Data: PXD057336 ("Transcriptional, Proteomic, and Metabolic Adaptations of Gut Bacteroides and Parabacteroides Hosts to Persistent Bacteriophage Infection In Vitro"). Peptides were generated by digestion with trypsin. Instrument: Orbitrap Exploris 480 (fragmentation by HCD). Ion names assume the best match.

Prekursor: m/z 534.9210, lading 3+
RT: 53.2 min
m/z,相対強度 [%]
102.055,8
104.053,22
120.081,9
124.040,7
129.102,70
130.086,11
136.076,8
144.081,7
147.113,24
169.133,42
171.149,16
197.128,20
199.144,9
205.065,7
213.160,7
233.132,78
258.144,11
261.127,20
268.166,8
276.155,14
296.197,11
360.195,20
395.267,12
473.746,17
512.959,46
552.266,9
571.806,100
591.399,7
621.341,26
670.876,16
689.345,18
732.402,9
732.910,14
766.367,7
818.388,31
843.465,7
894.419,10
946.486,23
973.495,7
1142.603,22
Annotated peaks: E immonium at 102.06; M immonium at 104.05; F immonium at 120.08; y1-H2O at 129.10; y1-NH3 at 130.09; y1 at 147.11; y2-H2O at 258.14; y2 at 276.16; y4 at 552.27; b7 at 766.37; y8 at 894.42
Rank 1: MQAHQIGADVFEEK
ID confidence: 90%
Modified residues: none
Molecular formula: C69H107N19O23S
Theoretical neutral mass: 1601.7508 Da
Explained intensity: 24%
Observed mass: 1601.741 Da
Stretches of unproven order: M1-I6, A8-V10, F11-E12
Likely interfering peptide: M(+15.99)IVVPVKEGENIEK/3 at m/z 534.29, with b2 at 261.13; b3 at 360.20; y6 at 689.35; y7 at 818.39; y8 at 946.49; y10 at 1142.60